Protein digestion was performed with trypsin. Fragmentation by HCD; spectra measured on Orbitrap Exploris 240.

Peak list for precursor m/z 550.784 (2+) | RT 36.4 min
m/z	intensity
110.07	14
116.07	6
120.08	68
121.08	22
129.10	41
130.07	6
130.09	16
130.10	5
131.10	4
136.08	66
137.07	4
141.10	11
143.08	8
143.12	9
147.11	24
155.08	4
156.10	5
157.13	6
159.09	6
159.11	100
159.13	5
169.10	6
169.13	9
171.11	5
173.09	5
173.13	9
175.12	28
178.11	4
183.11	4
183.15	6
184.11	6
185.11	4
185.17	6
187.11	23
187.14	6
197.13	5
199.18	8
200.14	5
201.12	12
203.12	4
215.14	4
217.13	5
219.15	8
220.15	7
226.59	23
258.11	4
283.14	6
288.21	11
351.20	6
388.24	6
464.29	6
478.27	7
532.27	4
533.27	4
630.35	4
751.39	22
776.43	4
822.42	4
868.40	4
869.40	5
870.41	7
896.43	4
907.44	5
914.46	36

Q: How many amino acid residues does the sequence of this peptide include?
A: 10 residues.

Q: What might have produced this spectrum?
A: SVYGTELGFK
Match confidence: 99%

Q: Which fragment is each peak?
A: imm. F 120.08; y1-18 129.10; y1-17 130.09; imm. Y 136.08; int. LG-28 143.12; y1 147.11; a2 159.11; b2-18 169.10; int. LG 171.11; b2 187.11; y3 351.20; y4 464.29; y7 751.39; y8 914.46

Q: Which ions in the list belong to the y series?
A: y1, y3, y4, y7 and y8.